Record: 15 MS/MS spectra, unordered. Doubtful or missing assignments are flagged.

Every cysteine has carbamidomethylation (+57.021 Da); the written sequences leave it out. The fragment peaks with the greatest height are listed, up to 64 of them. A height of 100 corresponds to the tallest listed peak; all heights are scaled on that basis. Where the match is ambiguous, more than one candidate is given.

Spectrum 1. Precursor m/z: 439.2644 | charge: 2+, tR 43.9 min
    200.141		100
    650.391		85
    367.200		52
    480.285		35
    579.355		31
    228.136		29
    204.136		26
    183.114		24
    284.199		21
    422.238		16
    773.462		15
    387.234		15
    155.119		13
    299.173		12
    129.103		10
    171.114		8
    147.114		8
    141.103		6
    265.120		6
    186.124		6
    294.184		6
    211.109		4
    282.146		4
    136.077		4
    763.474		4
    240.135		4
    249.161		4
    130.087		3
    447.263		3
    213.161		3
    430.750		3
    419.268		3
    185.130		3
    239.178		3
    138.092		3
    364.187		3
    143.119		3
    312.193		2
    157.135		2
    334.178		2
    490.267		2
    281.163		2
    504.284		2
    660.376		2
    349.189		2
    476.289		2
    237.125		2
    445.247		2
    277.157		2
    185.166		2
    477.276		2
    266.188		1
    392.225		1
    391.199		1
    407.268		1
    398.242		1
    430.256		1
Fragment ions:
ion	m/z
y1-18	129.103
y1-17	130.087
imm. Y	136.077
internal AV-28	143.119
y1	147.114
internal LA-28	157.135
internal AV	171.114
internal LA	185.130
internal VL-28	185.166
y2-18	186.124
a2	200.141
y2	204.136
b2-17	211.109
internal VL	213.161
b2	228.136
internal LY-28	249.161
internal LY	277.157
b3-18	281.163
b3-17	282.146
internal LAV	284.199
b3	299.173
internal LYG	334.178
y3-18	349.189
y3	367.200
b4	398.242
precursor-18^2	430.256
precursor-17^2	430.750
internal AVLY	447.263
y4	480.285
y5	579.355
y6	650.391
y7	763.474
Match: NLAVLYGK
Estimated confidence: 0.99
Backbone bonds with an ion: 7 of 7

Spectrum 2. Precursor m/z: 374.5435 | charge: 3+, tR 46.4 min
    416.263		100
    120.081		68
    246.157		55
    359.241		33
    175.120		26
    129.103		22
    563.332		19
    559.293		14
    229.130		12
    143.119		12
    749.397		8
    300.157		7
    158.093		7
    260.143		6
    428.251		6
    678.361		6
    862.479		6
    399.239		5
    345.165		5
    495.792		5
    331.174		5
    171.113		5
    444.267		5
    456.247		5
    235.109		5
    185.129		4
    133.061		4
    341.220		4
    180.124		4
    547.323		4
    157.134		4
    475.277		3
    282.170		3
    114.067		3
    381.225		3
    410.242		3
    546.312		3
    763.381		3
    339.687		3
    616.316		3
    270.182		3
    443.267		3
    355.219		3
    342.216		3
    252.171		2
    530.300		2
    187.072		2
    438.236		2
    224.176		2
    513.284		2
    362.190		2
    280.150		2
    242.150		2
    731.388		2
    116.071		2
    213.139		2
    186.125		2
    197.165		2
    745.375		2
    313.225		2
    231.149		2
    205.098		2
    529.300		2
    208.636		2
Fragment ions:
ion	m/z
imm. F	120.081
internal GL-28	143.119
internal IA-28	157.134
y1-17	158.093
internal GL	171.113
y1	175.120
y3^2	180.124
internal IA	185.129
internal AD	187.072
internal FG	205.098
y4^2	208.636
y2-17	229.130
internal GLA	242.150
y2	246.157
b2	260.143
b5^2	280.150
y5^2	282.170
internal IAD	300.157
internal KIA	313.225
y6-17^2	331.174
y6^2	339.687
y3-17	342.216
b3-18	355.219
y3	359.241
y4-17	399.239
y4	416.263
internal KIAD	428.251
b4	444.267
y9^2	495.792
b5	559.293
y5	563.332
y6	678.361
y7-18	731.388
b7-18	745.375
y7	749.397
b7	763.381
y8	862.479
Match: MKIADFGLAR
Estimated confidence: 0.99
Backbone bonds with an ion: 9 of 9

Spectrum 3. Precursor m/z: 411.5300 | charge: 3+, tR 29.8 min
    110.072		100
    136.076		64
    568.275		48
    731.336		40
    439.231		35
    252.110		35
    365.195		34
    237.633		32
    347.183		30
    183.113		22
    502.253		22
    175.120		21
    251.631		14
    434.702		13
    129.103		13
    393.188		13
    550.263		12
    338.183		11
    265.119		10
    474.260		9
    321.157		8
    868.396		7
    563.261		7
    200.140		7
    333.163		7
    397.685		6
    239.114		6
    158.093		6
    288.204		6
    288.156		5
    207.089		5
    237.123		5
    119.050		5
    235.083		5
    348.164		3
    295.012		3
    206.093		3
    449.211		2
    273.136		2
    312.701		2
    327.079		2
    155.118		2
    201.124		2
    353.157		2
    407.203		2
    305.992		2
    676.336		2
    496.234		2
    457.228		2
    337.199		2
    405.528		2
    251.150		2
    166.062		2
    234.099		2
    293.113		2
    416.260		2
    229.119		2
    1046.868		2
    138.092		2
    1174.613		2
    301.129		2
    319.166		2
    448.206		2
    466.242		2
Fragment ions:
ion	m/z
imm. H	110.072
imm. Y	136.076
y1-17	158.093
y1	175.120
b2-18	234.099
b2-17	235.083
internal TY-28	237.123
internal IH	251.150
b4^2	251.631
b2	252.110
internal TY	265.119
internal HY-28	273.136
internal YE	293.113
internal HY	301.129
y2-17	321.157
b5^2	333.163
a3	337.199
y2	338.183
b3-18	347.183
b3-17	348.164
b3	365.195
b6^2	397.685
precursor-18^3	405.528
y6^2	434.702
y3	439.231
b7^2	448.206
a4	474.260
b4	502.253
y4-18	550.263
y4	568.275
y5	731.336
y6	868.396
Match: HNIHYETYR
Estimated confidence: 0.90
Backbone bonds with an ion: 7 of 8
From protein: Neuronal-specific septin-3 (SEPTIN3, Q9UH03)
Protein positions: 317-325

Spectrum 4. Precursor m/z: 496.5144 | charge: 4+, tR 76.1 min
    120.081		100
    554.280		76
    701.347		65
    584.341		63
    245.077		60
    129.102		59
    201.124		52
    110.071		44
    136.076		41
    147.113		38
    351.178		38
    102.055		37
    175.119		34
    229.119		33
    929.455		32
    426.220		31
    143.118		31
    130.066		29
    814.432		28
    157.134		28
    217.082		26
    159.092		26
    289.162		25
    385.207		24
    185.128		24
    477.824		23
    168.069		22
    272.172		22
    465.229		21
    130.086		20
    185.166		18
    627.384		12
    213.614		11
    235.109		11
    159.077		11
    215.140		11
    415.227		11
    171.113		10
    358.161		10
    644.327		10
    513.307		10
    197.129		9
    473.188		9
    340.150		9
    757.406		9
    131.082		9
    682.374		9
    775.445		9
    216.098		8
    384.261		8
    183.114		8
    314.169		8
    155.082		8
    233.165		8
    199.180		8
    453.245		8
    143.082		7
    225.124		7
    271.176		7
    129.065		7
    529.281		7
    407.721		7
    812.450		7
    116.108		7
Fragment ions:
ion	m/z
imm. E	102.055
imm. H	110.071
imm. F	120.081
internal GA	129.065
internal AA	143.082
internal AL-28	157.134
y1	175.119
b2-17	183.114
internal AL	185.128
internal ID-28	201.124
y4^2	213.614
internal DE-28	217.082
internal ID	229.119
internal DE	245.077
b3	271.176
y3	289.162
internal ALE	314.169
internal IDE-18	340.150
y7^2	351.178
internal IDE	358.161
b4	384.261
internal AALE	385.207
y8^2	407.721
y4	426.220
y9^2	465.229
internal DELD	473.188
b5	513.307
y6	554.280
b6	584.341
y7	701.347
b8	812.450
y8	814.432
y9	929.455
Match: KAALEAIDELDLFGAHGGR
Estimated confidence: 0.99
Backbone bonds with an ion: 12 of 18
From protein: Phosphorylase b kinase regulatory subunit alpha, liver isoform (PHKA2, P46019)
Protein positions: 206-224

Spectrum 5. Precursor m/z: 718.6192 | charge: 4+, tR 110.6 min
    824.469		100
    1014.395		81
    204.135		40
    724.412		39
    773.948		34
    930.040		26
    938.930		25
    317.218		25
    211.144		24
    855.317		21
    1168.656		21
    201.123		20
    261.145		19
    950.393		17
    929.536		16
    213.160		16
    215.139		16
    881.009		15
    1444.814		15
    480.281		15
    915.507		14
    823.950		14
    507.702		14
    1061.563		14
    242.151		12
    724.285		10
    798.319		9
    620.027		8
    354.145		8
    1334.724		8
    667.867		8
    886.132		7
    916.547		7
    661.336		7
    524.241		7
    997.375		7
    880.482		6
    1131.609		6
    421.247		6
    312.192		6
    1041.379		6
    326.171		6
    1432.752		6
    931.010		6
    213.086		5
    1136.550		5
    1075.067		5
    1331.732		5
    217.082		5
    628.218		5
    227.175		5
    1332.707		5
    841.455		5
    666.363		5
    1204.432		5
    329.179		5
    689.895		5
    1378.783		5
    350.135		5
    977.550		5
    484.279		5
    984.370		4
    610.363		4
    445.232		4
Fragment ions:
ion	m/z
internal TV	201.123
y2	204.135
internal PI	211.144
internal DP	213.086
internal VI	213.160
internal IT	215.139
b2	217.082
internal LL	227.175
internal PIT	312.192
y3	317.218
internal DPI	326.171
y4	480.281
b10^2	507.702
b5	524.241
y10^2	610.363
y16^3	620.027
y11^2	667.867
y12^2	724.412
y13^2	773.948
y14^2	824.469
y15^2	881.009
y16^2	929.536
y16^2 13C	930.040
b18-18^2	938.930
b10-64	950.393
b10-17	997.375
b10	1014.395
y11	1334.724
Match: TDGLHNM[Oxidation]GGDPITVIDEIRDLLYIGK
Estimated confidence: 0.90
Backbone bonds with an ion: 12 of 25
From protein: Complement factor B (CFB, P00751)
Protein positions: 388-413

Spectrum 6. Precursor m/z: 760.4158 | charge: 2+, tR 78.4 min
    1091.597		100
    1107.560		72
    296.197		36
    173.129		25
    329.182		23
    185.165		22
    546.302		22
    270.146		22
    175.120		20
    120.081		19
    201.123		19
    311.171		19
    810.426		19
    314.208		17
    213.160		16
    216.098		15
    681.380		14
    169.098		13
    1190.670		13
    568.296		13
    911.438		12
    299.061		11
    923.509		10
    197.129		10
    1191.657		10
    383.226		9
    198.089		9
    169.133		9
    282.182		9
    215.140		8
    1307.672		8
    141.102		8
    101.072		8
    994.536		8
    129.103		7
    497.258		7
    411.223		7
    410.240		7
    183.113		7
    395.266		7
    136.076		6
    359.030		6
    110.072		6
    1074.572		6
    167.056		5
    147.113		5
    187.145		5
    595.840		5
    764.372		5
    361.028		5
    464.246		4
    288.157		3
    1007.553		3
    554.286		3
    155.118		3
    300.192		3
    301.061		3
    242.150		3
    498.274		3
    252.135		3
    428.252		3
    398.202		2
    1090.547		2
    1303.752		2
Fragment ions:
ion	m/z
a1	101.072
imm. H	110.072
internal PA-28	141.102
internal PA	169.098
internal VP-28	169.133
internal SI-28	173.129
y1	175.120
internal SI-18	183.113
internal IV-28	185.165
internal VP	197.129
b2-18	198.089
internal SI	201.123
internal IV	213.160
b2	216.098
internal PAL	282.182
internal SIV	300.192
b3-18	311.171
b3	329.182
b4-18	410.240
b4-17	411.223
b4	428.252
y4	497.258
y10^2	546.302
y5	568.296
y11^2	595.840
y6	681.380
y7	810.426
y8	923.509
y9	994.536
y10-17	1074.572
y10	1091.597
y11	1190.670
y12	1303.752
Match: QSIVPALEIANAHR with an M+1 precursor
Estimated confidence: 0.90
Backbone bonds with an ion: 10 of 13
From protein: 60 kDa heat shock protein, mitochondrial (HSPD1, P10809)
Protein positions: 255-268

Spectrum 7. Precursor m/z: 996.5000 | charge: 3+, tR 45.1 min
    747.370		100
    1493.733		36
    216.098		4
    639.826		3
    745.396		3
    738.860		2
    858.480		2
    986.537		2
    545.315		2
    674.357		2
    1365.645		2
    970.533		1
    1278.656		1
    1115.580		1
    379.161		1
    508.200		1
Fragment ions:
ion	m/z
internal SQ	216.098
internal SQY	379.161
internal SQYE	508.200
y4	545.315
y10^2	639.826
y5	674.357
y12-17^2	738.860
y6	745.396
y12^2	747.370
y7	858.480
y8	986.537
y9	1115.580
y12	1493.733
Match: [Acetyl]-PGVDLTQLLNNMRSQYEQLAEQNRK
Estimated confidence: 0.90
Backbone bonds with an ion: 8 of 24
From protein: Keratin, type I cytoskeletal 10 (KRT10, P13645)
Protein positions: 310-334

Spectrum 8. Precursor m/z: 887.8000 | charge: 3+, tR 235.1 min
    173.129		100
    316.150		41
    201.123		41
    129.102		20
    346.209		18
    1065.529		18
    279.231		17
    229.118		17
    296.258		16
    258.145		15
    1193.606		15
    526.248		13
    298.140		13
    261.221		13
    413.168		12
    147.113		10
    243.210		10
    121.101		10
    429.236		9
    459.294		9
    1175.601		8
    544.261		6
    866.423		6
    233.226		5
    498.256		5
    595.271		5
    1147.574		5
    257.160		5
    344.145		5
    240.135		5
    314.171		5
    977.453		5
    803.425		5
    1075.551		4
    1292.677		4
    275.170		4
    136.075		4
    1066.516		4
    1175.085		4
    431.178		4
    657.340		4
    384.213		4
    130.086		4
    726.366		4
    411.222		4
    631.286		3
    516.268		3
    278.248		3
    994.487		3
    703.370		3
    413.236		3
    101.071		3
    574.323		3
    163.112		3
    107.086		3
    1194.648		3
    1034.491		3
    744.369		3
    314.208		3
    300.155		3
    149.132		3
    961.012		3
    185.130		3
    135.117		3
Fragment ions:
ion	m/z
imm. Q	101.071
y1-18	129.102
y1-17	130.086
imm. Y	136.075
y1	147.113
y2-18	257.160
y2-17	258.145
y2	275.170
internal SLD-18	298.140
internal AEV	300.155
internal IAE	314.171
internal SII	314.208
internal SLD	316.150
internal DLD	344.145
y3	346.209
internal SLDL	429.236
internal DLDS	431.178
y4	459.294
y5	574.323
y6	703.370
b13-17^2	726.366
y14^2	803.425
y7	866.423
y17^2	961.012
y8-17	977.453
y8	994.487
y9	1065.529
y10-18	1175.601
y10	1193.606
y11	1292.677
Match: [Acetyl]-NRSLDLDSIIAEVKAQYEDIAQK
Estimated confidence: 0.99
Backbone bonds with an ion: 13 of 22
From protein: Keratin, type II cytoskeletal 1 (KRT1, P04264)
Protein positions: 342-364

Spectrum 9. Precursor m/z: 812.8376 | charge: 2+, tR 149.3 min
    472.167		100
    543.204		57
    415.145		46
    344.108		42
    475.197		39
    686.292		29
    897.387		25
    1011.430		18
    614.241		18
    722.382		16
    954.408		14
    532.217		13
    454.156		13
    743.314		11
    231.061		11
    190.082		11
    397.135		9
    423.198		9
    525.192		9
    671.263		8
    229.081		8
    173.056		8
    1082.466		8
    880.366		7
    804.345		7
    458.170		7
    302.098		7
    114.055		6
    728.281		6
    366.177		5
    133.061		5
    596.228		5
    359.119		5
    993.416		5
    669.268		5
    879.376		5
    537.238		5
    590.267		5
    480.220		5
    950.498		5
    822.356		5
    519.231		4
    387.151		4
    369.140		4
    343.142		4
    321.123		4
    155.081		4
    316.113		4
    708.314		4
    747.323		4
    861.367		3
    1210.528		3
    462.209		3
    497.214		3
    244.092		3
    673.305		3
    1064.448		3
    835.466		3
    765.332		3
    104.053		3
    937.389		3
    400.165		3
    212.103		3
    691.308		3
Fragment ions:
ion	m/z
imm. M	104.053
b1	114.055
y1	133.061
internal GP	155.081
y2-17	173.056
y2	190.082
internal GGP	212.103
b2	229.081
internal DD	231.061
internal DAG	244.092
internal DDA	302.098
a3	316.113
y3	321.123
internal GPGM	343.142
b3	344.108
internal DDAG	359.119
internal PGGPG	366.177
a4	387.151
b4-18	397.135
b4	415.145
internal PGGPGG	423.198
b5-18	454.156
y5-17	458.170
b5	472.167
y5	475.197
internal PGGPGM	497.214
b6-18	525.192
y6	532.217
b6	543.204
b7-18	596.228
b7	614.241
y8-17	669.268
b8	671.263
y8	686.292
b9	728.281
y9	743.314
y11-17	880.366
y11	897.387
y12-17	937.389
y12	954.408
y13	1011.430
y14	1082.466
y16	1210.528
Match: [Acetyl]-ADDAGAAGGPGGPGGPGMGN
Estimated confidence: 0.99
Backbone bonds with an ion: 16 of 19
From protein: Small ribosomal subunit protein uS5 (RPS2, P15880)
Protein positions: 2-21

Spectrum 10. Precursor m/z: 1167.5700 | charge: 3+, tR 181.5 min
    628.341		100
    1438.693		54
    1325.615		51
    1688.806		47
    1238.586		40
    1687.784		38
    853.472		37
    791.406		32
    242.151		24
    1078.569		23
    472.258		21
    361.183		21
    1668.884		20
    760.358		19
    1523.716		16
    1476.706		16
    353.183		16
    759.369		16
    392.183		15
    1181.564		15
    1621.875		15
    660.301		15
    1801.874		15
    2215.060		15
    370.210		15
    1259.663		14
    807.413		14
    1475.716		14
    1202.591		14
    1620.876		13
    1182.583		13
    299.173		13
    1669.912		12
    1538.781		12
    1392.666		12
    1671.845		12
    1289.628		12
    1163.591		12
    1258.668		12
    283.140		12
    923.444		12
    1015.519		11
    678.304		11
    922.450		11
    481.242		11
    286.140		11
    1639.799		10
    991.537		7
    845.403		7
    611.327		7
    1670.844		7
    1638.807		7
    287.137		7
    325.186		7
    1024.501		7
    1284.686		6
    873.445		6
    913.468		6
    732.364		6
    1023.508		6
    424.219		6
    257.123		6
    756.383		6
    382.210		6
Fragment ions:
ion	m/z
internal GIA	242.151
y3	361.183
internal DLY	392.183
y6	628.341
y7	791.406
y8	922.450
y11	1181.564
y12	1238.586
y13	1325.615
y14	1438.693
Match: IMKCDIDIRKDLYANNVLSGGTTMYPGIADR
Estimated confidence: 0.90
Backbone bonds with an ion: 8 of 30

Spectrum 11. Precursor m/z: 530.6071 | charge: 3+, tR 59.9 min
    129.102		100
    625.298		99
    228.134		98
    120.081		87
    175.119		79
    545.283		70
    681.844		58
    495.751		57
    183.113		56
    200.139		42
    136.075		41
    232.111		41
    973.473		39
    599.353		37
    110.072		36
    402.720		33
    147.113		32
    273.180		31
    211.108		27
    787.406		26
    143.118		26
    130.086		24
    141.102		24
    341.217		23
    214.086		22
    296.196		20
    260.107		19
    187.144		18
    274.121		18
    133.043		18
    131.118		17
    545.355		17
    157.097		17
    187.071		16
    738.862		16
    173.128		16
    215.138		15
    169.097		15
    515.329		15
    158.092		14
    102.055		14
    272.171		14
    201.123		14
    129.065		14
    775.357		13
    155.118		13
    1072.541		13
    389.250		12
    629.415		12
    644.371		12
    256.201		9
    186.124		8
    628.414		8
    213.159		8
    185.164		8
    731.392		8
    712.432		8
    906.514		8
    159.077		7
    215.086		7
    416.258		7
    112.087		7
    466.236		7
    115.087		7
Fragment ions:
ion	m/z
imm. E	102.055
imm. R-17	112.087
internal VG-28	129.102
imm. C(cam)	133.043
internal VG	157.097
y1-17	158.092
internal GE-28	159.077
y1	175.119
y3-18^2	186.124
internal GE	187.071
internal LT-28	187.144
a2	200.139
b2-17	211.108
internal LT	215.138
b2	228.134
internal CV-28	232.111
internal CV	260.107
y4^2	273.180
internal IC	274.121
b3	341.217
y3	389.250
y7^2	402.720
y9^2	495.751
y10^2	545.283
y4	545.355
y11^2	625.298
y12^2	681.844
y13^2	738.862
y7-17	787.406
y9-17	973.473
y10-17	1072.541
Match: LNICVGESGDRLTR
Estimated confidence: 0.99
Backbone bonds with an ion: 9 of 13
From protein: Large ribosomal subunit protein uL5 (RPL11, P62913)
Protein positions: 22-35

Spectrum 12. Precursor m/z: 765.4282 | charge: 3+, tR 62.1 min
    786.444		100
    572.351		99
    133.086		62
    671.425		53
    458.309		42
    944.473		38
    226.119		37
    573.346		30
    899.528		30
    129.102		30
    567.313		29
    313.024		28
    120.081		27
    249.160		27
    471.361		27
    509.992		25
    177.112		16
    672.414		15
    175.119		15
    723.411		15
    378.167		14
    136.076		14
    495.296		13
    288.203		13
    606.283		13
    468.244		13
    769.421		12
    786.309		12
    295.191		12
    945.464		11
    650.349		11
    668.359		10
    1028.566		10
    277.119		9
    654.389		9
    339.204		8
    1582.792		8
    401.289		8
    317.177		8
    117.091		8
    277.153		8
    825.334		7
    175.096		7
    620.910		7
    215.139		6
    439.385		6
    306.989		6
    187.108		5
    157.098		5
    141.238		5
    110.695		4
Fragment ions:
ion	m/z
imm. F	120.081
internal GV-28	129.102
internal GV	157.098
y1	175.119
internal PQ	226.119
internal FE	277.119
y2	288.203
internal PQI	339.204
internal TFE	378.167
y3	401.289
y4	458.309
internal PQIE	468.244
internal PQIEV	567.313
y5	572.351
y6-17	654.389
internal PQIEVT	668.359
y6	671.425
y7-17	769.421
y7	786.444
y8	899.528
y9	1028.566
Match: [Acetyl]-PRGVPQIEVTFEIDVNGILR
Estimated confidence: 0.90
Backbone bonds with an ion: 9 of 19
From protein: Endoplasmic reticulum chaperone BiP (HSPA5, P11021)
Protein positions: 491-510

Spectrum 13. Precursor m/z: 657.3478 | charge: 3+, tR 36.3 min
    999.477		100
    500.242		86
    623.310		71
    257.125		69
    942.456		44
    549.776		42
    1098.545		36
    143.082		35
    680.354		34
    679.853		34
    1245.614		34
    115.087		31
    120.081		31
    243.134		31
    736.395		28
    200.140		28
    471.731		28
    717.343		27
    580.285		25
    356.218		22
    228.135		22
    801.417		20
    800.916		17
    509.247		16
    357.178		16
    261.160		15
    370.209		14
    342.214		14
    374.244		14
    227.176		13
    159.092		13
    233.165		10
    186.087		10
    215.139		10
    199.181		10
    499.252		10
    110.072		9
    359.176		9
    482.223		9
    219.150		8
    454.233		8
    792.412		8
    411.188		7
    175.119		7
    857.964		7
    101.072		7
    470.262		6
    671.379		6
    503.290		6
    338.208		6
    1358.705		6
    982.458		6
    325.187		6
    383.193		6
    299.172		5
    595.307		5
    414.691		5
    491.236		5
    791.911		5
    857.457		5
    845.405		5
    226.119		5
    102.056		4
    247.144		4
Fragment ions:
ion	m/z
imm. Q	101.072
imm. E	102.056
imm. H	110.072
a2	115.087
imm. F	120.081
b2	143.082
y1	175.119
internal AN	186.087
internal LI-28	199.181
internal NL-28	200.140
internal LE-28	215.139
internal FV-28	219.150
internal PQ	226.119
internal LI	227.176
internal NL	228.135
internal IF-28	233.165
internal LE	243.134
internal FV	247.144
b3	257.125
internal IF	261.160
internal ANL	299.172
internal LEL-18	338.208
a4	342.214
internal LEL	356.218
internal NLE	357.178
y6^2	359.176
b4	370.209
internal LIF	374.244
y7-17^2	414.691
internal NLEL	470.262
y8^2	471.731
b5-17	482.223
y4-18	491.236
b5	499.252
y9^2	500.242
internal ELIF	503.290
y4	509.247
y10^2	549.776
y5	580.285
b6-17	595.307
y11^2	623.310
y12^2	679.853
y12^2 13C	680.354
y6	717.343
y13^2	736.395
y14-18^2	791.911
y14-18^2 13C	792.412
y14^2	800.916
y14^2 13C	801.417
y7	845.405
y15^2	857.457
y15^2 13C	857.964
y8	942.456
y9-17	982.458
y9	999.477
y10	1098.545
y11	1245.614
y12	1358.705
Match: AANLELIFVGPQHAGNYR
Estimated confidence: 0.99
Backbone bonds with an ion: 14 of 17
From protein: Alpha-1B-glycoprotein (A1BG, P04217)
Protein positions: 452-469

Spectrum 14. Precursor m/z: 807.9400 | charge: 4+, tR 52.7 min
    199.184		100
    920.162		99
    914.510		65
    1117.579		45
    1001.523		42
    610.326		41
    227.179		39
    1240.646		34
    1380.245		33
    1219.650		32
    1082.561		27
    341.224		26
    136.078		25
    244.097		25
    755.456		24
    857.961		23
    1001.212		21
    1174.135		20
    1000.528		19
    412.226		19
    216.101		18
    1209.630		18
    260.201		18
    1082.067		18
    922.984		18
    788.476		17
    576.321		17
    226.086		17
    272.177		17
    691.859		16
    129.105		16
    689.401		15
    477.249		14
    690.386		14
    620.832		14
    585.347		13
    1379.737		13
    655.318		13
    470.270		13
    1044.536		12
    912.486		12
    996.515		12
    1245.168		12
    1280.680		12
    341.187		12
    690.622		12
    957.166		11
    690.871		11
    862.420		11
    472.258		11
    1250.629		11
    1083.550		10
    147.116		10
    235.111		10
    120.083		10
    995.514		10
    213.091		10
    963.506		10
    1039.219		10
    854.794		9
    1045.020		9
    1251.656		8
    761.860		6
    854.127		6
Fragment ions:
ion	m/z
imm. F	120.083
imm. Y	136.078
a2	199.184
b2	227.179
b3	341.224
b4	470.270
y28^3	963.506
y29^3	1001.523
y30^3	1039.219
y20^2	1082.561
y27^2	1380.245
Match: IINEPTAAAIAYGLDKKVGAERNVLIFDLGG
Estimated confidence: 0.60
Runners-up: another sequence or form [0.40]

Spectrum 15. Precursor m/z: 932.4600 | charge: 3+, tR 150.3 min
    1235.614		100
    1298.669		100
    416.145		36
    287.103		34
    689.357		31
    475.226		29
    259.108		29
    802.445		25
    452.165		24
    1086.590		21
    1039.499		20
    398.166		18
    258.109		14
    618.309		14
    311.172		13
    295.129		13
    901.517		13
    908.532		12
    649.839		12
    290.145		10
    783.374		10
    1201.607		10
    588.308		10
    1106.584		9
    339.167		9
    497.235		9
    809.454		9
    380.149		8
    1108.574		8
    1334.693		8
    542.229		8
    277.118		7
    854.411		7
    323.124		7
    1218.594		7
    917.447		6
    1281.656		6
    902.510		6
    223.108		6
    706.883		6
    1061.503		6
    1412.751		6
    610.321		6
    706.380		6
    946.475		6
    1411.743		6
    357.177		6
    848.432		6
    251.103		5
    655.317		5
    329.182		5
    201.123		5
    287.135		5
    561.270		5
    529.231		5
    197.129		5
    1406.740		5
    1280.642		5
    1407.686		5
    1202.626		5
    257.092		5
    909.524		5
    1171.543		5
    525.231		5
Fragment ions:
ion	m/z
b3	287.135
internal PDGQ	398.166
y4	475.226
internal PDGQV	497.235
y5	588.308
internal PDGQVI	610.321
y12^2	649.839
y6	689.357
y13^2	706.380
y13^2 13C	706.883
y7	802.445
y8	901.517
y10	1086.590
y11	1201.607
y12	1298.669
y13	1411.743
y13 13C	1412.751
Match: [Carbamyl]-TAASSSSLEKSYELPDGQVITIGNER
Estimated confidence: 0.90
Backbone bonds with an ion: 10 of 25

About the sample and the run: The sample was sourced from Homo sapiens. Fragmentation = HCD.